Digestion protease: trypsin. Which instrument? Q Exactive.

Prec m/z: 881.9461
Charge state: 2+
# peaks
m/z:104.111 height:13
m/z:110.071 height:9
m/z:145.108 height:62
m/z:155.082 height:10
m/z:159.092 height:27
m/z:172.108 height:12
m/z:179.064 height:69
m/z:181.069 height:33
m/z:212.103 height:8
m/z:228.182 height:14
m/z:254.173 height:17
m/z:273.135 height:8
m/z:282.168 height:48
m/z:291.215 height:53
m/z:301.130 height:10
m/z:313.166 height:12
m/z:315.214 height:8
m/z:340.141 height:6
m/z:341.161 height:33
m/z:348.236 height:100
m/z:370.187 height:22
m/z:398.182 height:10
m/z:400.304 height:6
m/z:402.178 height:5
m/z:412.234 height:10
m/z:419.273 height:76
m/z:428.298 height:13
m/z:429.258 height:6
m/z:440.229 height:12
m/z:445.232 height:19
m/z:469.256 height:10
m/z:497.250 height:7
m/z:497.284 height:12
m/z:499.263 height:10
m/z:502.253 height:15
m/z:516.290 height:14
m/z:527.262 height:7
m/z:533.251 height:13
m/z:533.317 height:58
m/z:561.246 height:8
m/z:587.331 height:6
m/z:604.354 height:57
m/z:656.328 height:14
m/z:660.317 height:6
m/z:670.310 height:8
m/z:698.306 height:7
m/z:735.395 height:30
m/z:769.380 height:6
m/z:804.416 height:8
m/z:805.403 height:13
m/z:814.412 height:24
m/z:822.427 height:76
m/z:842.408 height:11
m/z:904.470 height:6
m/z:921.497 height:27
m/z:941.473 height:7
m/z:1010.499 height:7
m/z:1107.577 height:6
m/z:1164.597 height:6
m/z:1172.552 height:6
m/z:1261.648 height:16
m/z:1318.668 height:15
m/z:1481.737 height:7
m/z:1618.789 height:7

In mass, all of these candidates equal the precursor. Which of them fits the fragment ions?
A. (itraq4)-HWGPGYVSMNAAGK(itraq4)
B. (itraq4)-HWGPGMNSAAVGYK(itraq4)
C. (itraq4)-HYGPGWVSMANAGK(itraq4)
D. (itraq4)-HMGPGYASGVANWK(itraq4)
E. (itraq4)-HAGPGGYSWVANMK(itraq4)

(itraq4)-HYGPGWVSMANAGK(itraq4) (C). The number of matched b and y ions is 11 for A, 3 for B, 19 for C, 4 for D and 3 for E.

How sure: 99%
Interpreted peaks: 110.071 imm. H, 145.108 tag ion, 155.082 internal-GP, 159.092 imm. W, 212.103 internal-GPG, 254.173 a1+, 282.168 b1+, 291.215 y1+, 341.161 internal-PGW, 348.236 y2+, 398.182 internal-GPGW, 419.273 y3+, 440.229 internal-PGWV, 445.232 b2+, 502.253 b3+, 516.290 y4-NH3+, 527.262 internal-PGWVS, 533.317 y4+, 587.331 y5-NH3+, 604.354 y5+, 656.328 b5+, 735.395 y6+, 804.416 y7-H2O+, 805.403 y7-NH3+, 814.412 a6+, 822.427 y7+, 842.408 b6+, 904.470 y8-NH3+, 921.497 y8+, 941.473 b7+, 1010.499 b8-H2O+, 1107.577 y9+, 1164.597 y10+, 1261.648 y11+, 1318.668 y12+, 1481.737 y13+